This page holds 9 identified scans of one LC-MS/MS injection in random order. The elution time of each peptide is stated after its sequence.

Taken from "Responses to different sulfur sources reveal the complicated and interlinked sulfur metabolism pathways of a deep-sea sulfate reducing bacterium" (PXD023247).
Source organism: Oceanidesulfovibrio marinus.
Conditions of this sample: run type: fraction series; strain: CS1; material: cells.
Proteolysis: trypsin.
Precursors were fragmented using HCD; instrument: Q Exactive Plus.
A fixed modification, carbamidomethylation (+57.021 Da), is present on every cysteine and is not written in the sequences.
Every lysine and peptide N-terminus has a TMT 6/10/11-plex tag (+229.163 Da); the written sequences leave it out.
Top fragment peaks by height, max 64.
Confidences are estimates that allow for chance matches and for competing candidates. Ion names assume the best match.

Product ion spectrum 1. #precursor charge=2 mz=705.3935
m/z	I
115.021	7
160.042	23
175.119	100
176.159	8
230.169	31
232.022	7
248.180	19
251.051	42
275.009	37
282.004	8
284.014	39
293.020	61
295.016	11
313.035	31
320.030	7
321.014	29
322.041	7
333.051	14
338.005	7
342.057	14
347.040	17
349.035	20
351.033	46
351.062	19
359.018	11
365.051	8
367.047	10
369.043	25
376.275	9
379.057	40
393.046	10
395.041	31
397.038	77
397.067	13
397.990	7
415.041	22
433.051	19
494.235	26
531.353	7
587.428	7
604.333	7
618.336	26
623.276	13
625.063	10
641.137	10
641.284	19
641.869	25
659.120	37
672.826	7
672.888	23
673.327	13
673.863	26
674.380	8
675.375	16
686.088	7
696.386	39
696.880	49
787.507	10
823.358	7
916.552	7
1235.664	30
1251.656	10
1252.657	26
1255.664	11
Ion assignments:
175.119	y1 +R
494.235	y4 +FGD
623.276	y5 +E
823.358	y7 +AE
587.428	b1 +K
787.507	b3 +AE
916.552	b4 +E
1235.664	b7 +FGD
618.336	b7^2+
696.386	p-H2O^2+
696.880	p-NH3^2+
230.169	cleaved tag
Candidate sequences: {"KAEEFGDR": "90%"}
RT (min): 14.5

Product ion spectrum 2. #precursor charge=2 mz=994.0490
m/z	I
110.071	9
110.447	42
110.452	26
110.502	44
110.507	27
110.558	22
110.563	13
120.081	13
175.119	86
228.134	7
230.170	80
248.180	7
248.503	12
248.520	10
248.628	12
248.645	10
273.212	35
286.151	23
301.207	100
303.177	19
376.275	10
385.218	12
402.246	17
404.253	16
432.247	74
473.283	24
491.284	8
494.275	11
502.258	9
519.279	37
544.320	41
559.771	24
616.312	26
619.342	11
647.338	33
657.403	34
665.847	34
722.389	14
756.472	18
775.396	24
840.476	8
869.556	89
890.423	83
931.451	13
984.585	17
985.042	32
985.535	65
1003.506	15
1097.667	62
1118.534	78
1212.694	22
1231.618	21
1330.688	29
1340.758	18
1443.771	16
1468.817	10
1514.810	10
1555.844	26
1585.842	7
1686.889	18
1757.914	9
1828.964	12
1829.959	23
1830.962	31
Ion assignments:
175.119	y1 +R
303.177	y2 +Q
402.246	y3 +V
473.283	y4 +A
544.320	y5 +A
657.403	y6 +I
756.472	y7 +V
869.556	y8 +L
984.585	y9 +D
1097.667	y10 +L
1212.694	y11 +D
1340.758	y12 +Q
1468.817	y13 +Q
1555.844	y14 +S
1686.889	y15 +M
301.207	b1 +A
432.247	b2 +M
519.279	b3 +S
647.338	b4 +Q
775.396	b5 +Q
890.423	b6 +D
1003.506	b7 +L
1118.534	b8 +D
1231.618	b9 +L
1330.688	b10 +V
1443.771	b11 +I
1514.810	b12 +A
1585.842	b13 +A
286.151	y2-NH3
385.218	y3-NH3
273.212	a1
404.253	a2
491.284	a3
619.342	a4
985.042	p-H2O^2+
985.535	p-NH3^2+
228.134	internal VQ
230.170	cleaved tag
Candidate sequences: {"AMSQQDLDLVIAAVQR": "99%"}
RT (min): 52.4

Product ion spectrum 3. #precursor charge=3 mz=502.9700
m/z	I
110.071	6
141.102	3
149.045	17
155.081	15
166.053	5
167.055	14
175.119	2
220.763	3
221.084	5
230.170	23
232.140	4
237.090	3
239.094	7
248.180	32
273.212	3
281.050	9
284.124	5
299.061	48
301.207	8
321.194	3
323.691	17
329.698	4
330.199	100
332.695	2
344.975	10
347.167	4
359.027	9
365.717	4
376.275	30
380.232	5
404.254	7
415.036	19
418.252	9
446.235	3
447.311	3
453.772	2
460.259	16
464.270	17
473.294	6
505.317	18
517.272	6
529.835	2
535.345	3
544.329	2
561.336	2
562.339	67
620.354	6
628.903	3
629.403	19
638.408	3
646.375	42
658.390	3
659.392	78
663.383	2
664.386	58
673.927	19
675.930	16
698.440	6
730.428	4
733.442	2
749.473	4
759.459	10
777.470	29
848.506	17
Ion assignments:
376.275	y1 +K
505.317	y2 +E
562.339	y3 +G
659.392	y4 +P
330.199	y4^2+
730.428	y5 +A
365.717	y5^2+
301.207	b1 +A
464.270	b2 +Y
664.386	b4 +VT
777.470	b5 +L
848.506	b6 +A
544.329	y3-H2O
321.194	y4-H2O^2+
646.375	b4-H2O
759.459	b5-H2O
273.212	a1
535.345	a3
749.473	a5
155.081	internal PG
284.124	internal PGE
230.170	cleaved tag
Candidate sequences: {"AYVTLAPGEK": "99%"}
RT (min): 33.2

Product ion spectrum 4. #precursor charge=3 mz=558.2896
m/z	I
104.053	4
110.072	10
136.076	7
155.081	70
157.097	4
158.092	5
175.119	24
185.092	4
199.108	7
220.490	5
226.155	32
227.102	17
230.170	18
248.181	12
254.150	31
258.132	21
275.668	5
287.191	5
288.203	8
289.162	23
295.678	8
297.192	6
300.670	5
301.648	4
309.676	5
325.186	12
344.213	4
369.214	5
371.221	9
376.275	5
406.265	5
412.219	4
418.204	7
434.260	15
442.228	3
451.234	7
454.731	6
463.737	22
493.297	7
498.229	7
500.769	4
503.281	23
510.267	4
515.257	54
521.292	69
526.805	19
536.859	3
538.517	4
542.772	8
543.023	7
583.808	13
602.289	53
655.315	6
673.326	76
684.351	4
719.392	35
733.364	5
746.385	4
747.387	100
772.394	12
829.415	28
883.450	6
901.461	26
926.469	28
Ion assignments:
175.119	y1 +R
289.162	y3 +GG
418.204	y4 +E
515.257	y5 +P
258.132	y5^2+
602.289	y6 +S
301.648	y6^2+
673.326	y7 +A
772.394	y8 +V
829.415	y9 +G
926.469	y10 +P
463.737	y10^2+
287.191	b1 +G
434.260	b2 +F
521.292	b3 +S
747.387	b5 +PE
901.461	b7 +PG
158.092	y1-NH3
498.229	y5-NH3
655.315	y7-H2O
454.731	y10-H2O^2+
503.281	b3-H2O
883.450	b7-H2O
406.265	a2
493.297	a3
719.392	a5
155.081	internal PG
157.097	internal GV
185.092	internal SP
199.108	internal PE-CO
227.102	internal PE
254.150	internal PGV
325.186	internal PGVA
412.219	internal PGVAS
230.170	cleaved tag
Candidate sequences: {"GFSPEPGVASPEGGR": "99%"}
RT (min): 25.2

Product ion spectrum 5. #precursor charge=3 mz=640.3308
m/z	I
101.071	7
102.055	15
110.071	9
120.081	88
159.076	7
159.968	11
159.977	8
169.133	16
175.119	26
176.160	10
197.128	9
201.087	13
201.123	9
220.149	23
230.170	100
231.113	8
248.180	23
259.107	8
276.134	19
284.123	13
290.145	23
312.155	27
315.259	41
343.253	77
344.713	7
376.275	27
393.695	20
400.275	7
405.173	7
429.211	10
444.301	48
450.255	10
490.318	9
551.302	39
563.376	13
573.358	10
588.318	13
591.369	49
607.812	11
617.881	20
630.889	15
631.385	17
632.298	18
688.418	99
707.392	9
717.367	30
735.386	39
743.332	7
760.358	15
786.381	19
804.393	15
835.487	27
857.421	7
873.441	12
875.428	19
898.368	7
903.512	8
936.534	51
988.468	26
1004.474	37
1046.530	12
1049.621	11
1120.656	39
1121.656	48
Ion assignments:
175.119	y1 +R
290.145	y2 +D
405.173	y3 +D
632.298	y5 +NL
760.358	y6 +Q
873.441	y7 +I
988.468	y8 +D
450.255	b2 +GY
551.302	b3 +T
735.386	b5 +PS
1046.530	b8 +PVD
743.332	y6-NH3
707.392	a5
101.071	Q immonium
230.170	cleaved tag
Candidate sequences: {"GYTPSPVDIQNLDDR": "99%"}
RT (min): 36.0

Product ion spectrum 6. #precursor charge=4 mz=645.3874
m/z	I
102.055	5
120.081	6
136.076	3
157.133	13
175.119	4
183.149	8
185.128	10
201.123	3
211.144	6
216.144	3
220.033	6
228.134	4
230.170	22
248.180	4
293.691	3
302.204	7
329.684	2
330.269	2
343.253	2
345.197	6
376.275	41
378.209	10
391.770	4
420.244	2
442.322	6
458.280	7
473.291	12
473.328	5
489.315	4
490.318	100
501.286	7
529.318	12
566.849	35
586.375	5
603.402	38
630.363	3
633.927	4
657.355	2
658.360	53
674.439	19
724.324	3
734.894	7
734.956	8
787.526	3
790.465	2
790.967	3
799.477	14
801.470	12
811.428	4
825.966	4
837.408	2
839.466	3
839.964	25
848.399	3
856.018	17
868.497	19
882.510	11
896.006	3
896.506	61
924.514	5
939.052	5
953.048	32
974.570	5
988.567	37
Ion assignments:
376.275	y1 +K
490.318	y2 +N
603.402	y3 +L
302.204	y3^2+
674.439	y4 +A
787.526	y5 +L
633.927	y9^2+
734.956	y11^2+ +SD
799.477	y12^2+ +E
856.018	y13^2+ +L
345.197	b1 +D
458.280	b2 +L
529.318	b3 +A
658.360	b4 +E
868.497	b6 +PL
734.894	b11^2+
839.964	b13^2+ +PL
896.506	b14^2+ +L
953.048	b15^2+ +L
988.567	b16^2+ +A
473.291	y2-NH3
586.375	y3-NH3
293.691	y3-NH3^2+
790.465	y12-H2O^2+
790.967	y12-NH3^2+
630.363	a4
157.133	internal LA-CO
183.149	internal PL-CO
185.128	internal LA
211.144	internal PL
228.134	internal LN
102.055	E immonium
230.170	cleaved tag
Candidate sequences: {"DLAEPLLESDRPLLLALNK": "99%"}
RT (min): 56.6

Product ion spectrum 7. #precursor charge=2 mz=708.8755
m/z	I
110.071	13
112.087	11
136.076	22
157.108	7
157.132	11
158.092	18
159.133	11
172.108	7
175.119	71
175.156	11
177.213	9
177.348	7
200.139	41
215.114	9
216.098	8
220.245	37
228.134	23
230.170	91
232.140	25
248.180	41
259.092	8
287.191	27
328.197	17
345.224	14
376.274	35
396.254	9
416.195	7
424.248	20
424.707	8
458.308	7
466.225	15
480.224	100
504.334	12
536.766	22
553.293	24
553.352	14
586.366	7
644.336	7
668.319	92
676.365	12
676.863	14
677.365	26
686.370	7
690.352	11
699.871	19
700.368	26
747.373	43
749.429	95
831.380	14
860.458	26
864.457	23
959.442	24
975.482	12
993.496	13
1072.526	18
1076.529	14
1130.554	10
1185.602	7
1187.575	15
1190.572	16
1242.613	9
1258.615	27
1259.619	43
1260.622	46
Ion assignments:
175.119	y1 +R
232.140	y2 +G
345.224	y3 +I
458.308	y4 +I
586.366	y5 +Q
749.429	y6 +Y
864.457	y7 +D
993.496	y8 +E
1130.554	y9 +H
287.191	b1 +G
424.248	b2 +H
553.293	b3 +E
668.319	b4 +D
831.380	b5 +Y
416.195	b5^2+
959.442	b6 +Q
480.224	b6^2+
1072.526	b7 +I
536.766	b7^2+
1185.602	b8 +I
157.108	y1-H2O
158.092	y1-NH3
215.114	y2-NH3
328.197	y3-NH3
975.482	y8-H2O
396.254	a2
699.871	p-H2O^2+
700.368	p-NH3^2+
110.071	H immonium
112.087	R-NH3 immonium
136.076	Y immonium
230.170	cleaved tag
Candidate sequences: {"GHEDYQIIGR": "99%"}
RT (min): 18.4

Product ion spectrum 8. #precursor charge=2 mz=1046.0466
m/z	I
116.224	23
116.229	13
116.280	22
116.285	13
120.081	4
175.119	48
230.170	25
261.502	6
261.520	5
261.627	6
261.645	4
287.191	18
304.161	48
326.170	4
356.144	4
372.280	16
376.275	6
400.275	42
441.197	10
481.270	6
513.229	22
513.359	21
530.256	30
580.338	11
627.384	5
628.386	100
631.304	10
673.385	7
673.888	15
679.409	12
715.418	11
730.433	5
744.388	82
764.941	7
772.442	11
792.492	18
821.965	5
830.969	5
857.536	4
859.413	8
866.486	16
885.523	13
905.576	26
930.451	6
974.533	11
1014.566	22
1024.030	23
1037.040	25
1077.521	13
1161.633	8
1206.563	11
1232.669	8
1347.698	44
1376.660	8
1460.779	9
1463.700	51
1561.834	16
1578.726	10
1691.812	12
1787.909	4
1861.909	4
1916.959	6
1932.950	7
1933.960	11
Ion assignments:
175.119	y1 +R
304.161	y2 +E
530.256	y4 +PE
631.304	y5 +T
744.388	y6 +L
859.413	y7 +D
930.451	y8 +A
1077.521	y9 +F
1206.563	y10 +E
1376.660	y12 +GI
1463.700	y13 +S
1578.726	y14 +D
1691.812	y15 +L
287.191	b1 +G
400.275	b2 +I
513.359	b3 +L
628.386	b4 +D
715.418	b5 +S
772.442	b6 +G
885.523	b7 +I
1014.566	b8 +E
1161.633	b9 +F
1232.669	b10 +A
1347.698	b11 +D
1460.779	b12 +L
1561.834	b13 +T
1787.909	b15 +PE
1916.959	b16 +E
513.229	y4-NH3
372.280	a2
1037.040	p-H2O^2+
356.144	internal PEE
120.081	F immonium
230.170	cleaved tag
Candidate sequences: {"GILDSGIEFADLTPEER": "99%"}
RT (min): 51.7

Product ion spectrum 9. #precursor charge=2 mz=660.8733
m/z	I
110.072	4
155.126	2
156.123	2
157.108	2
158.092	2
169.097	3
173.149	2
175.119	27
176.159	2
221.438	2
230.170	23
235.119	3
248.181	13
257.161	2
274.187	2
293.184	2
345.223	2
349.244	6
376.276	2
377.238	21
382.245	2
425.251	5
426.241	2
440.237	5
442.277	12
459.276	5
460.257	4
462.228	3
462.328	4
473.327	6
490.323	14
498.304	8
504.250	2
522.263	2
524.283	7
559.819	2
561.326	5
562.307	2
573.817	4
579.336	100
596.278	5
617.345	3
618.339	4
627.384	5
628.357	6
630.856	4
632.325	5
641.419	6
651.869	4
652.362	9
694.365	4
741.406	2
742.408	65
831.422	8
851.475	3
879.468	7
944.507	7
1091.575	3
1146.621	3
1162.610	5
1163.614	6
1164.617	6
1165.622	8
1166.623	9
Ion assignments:
175.119	y1 +R
274.187	y2 +V
345.223	y3 +A
442.277	y4 +P
579.336	y5 +H
694.365	y6 +D
831.422	y7 +H
944.507	y8 +I
377.238	b1 +F
490.323	b2 +I
627.384	b3 +H
742.408	b4 +D
879.468	b5 +H
440.237	b5^2+
524.283	b7^2+ +PA
1146.621	b8 +V
573.817	b8^2+
157.108	y1-H2O
158.092	y1-NH3
257.161	y2-NH3
425.251	y4-NH3
562.307	y5-NH3
349.244	a1
462.328	a2
851.475	a5
651.869	p-H2O^2+
652.362	p-NH3^2+
169.097	internal PA
235.119	internal HP
110.072	H immonium
230.170	cleaved tag
Candidate sequences: {"FIHDHPAVR": "99%"}
RT (min): 15.0